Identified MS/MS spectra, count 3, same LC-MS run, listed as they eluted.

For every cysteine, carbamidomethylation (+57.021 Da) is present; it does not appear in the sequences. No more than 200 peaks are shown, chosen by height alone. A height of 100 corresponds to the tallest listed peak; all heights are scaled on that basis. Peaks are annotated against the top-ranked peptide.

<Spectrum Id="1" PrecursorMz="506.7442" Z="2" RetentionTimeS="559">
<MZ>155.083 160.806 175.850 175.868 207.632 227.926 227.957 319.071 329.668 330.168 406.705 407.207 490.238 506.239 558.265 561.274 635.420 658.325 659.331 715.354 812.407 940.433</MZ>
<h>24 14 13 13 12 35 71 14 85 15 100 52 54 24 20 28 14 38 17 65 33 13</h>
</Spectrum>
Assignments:
155.083: int(PG)
329.668: y8^2
330.168: y8^2 M+1
406.705: y10^2
407.207: y10^2 M+1
490.238: y6
561.274: y7
658.325: y8
659.331: y8 M+1
715.354: y9
812.407: y10
Rank 1: EAPGPAGGGGSR, 90%
Precursor error: +0.5 ppm | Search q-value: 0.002

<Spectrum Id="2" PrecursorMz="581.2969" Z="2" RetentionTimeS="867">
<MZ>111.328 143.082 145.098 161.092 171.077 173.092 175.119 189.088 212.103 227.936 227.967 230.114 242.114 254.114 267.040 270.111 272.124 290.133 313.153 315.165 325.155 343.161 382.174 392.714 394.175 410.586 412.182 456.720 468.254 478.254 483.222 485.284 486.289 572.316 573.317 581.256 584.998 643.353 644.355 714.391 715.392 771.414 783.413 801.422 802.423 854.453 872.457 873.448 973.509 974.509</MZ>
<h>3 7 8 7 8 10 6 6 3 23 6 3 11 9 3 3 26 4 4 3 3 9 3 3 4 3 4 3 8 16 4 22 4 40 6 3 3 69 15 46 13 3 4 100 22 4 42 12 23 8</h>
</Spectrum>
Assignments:
143.082: int(AA)
145.098: int(TA-CO)
161.092: a2
171.077: b2-H2O
173.092: int(TA)
175.119: y1
189.088: b2
212.103: int(PN)
230.114: int(ASA)
272.124: b3-H2O
290.133: b3
343.161: b4-H2O
468.254: y4-NH3
478.254: y10-H2O^2
485.284: y4
486.289: y4 M+1
572.316: y5
573.317: y5 M+1
643.353: y6
644.355: y6 M+1
714.391: y7
715.392: y7 M+1
783.413: y8-H2O
801.422: y8
802.423: y8 M+1
854.453: y9-H2O
872.457: y9
973.509: y10
974.509: y10 M+1
Rank 1: TSTASAASPNVR, 99%
Precursor error: +0.6 ppm | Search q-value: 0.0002

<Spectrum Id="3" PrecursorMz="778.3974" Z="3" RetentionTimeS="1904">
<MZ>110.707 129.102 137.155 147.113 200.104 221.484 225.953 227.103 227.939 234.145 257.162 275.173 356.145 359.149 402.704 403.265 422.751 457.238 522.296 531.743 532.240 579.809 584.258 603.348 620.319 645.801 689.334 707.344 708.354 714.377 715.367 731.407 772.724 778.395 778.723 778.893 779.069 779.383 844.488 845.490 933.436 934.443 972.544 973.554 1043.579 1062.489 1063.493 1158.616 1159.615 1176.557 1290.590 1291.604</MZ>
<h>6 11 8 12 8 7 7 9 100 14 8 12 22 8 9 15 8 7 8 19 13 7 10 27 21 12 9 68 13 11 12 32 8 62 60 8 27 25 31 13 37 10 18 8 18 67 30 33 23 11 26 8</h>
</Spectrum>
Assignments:
129.102: y1-H2O
147.113: y1
200.104: int(AQ)
227.103: int(PE)
257.162: y2-H2O
275.173: y2
356.145: int(PEE)
402.704: b7^2
403.265: y3
422.751: y7^2
457.238: int(QAEK)
522.296: y9^2
531.743: b9^2
532.240: b9^2 M+1
579.809: y10^2
584.258: int(PEEID)
603.348: y5
620.319: b5
645.801: b11^2
689.334: b6-H2O
707.344: b6
708.354: b6 M+1
714.377: y6-NH3
731.407: y6
772.724: precursor-NH3^3
778.395: precursor^3
778.723: precursor^3 M+1
844.488: y7
845.490: y7 M+1
933.436: b8
934.443: b8 M+1
972.544: y8
973.554: y8 M+1
1043.579: y9
1062.489: b9
1063.493: b9 M+1
1158.616: y10
1159.615: y10 M+1
1290.590: b11
1291.604: b11 M+1
Rank 1: ARQYTSPEEIDAQLQAEKQK, 99%
Precursor error: +1.9 ppm | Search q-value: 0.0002

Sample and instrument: The study covers Mus musculus and Heterocephalus glaber. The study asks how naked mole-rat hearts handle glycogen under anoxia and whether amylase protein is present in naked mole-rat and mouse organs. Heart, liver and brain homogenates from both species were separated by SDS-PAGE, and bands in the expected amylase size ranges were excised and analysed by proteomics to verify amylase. Enzyme used for proteolysis: trypsin. Mass spectrometer Orbitrap Exploris 480, fragmentation HCD.